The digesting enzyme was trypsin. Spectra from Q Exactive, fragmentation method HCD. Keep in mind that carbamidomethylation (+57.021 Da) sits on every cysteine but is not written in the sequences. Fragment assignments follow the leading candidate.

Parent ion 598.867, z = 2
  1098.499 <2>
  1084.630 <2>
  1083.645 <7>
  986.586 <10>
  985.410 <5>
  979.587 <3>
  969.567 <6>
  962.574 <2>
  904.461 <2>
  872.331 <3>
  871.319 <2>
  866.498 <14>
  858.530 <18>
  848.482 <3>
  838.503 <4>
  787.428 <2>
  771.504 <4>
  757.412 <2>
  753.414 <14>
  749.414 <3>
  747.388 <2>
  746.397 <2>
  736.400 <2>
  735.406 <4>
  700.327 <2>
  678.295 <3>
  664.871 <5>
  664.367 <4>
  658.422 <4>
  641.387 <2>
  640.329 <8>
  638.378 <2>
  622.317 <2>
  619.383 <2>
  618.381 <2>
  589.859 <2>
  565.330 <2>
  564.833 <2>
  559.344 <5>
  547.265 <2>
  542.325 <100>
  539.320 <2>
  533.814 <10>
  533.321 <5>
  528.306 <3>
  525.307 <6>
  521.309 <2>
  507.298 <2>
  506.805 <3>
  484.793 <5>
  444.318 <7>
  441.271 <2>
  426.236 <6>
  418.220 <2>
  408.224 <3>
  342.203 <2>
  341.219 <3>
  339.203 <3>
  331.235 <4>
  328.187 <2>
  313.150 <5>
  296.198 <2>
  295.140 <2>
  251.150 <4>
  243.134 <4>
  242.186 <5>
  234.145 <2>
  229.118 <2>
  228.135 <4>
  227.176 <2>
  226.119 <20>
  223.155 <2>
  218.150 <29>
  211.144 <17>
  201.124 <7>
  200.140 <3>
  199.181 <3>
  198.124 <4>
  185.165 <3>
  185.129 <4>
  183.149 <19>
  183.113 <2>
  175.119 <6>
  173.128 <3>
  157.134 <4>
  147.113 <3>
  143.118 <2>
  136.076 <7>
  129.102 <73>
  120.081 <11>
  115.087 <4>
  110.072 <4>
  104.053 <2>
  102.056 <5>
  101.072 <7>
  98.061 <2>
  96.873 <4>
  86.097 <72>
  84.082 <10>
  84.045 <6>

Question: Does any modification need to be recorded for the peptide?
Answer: No, none to report.

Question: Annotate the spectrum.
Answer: 218.15 (y2), 331.24 (y3), 444.32 (y4), 559.34 (y5), 771.50 (y7), 858.53 (y8), 986.59 (y9), 1083.65 (y10), 542.33 (y10(2+)), 211.14 (b2), 339.20 (b3), 426.24 (b4), 539.32 (b5), 753.41 (b7), 866.50 (b8), 979.59 (b9), 200.14 (y2-H2O), 201.12 (y2-NH3), 641.39 (y6-NH3), 969.57 (y9-NH3), 484.79 (y9-H2O(2+)), 533.32 (y10-H2O(2+)), 533.81 (y10-NH3(2+)), 408.22 (b4-H2O), 521.31 (b5-H2O), 735.41 (b7-H2O), 848.48 (b8-H2O), 183.15 (a2), 838.50 (a8), 589.86 (precursor-H2O(2+)), 198.12 (internal PQ-CO), 199.18 (internal LL-CO), 226.12 (internal PQ), 227.18 (internal LL), 229.12 (internal DL), 242.19 (internal LK), 295.14 (internal PQS-H2O), 313.15 (internal PQS), 328.19 (internal LVD), 342.20 (internal DLL), 441.27 (internal LVDL), 525.31 (internal PQSLV), 640.33 (internal PQSLVD), 84.05 (immonium Q-NH3), 84.08 (immonium K-NH3), 86.10 (immonium L/I), 101.07 (immonium Q)

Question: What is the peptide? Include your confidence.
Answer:
1) IPQSLVDLLKA - 0.99

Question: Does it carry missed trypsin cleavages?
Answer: 1: after K10.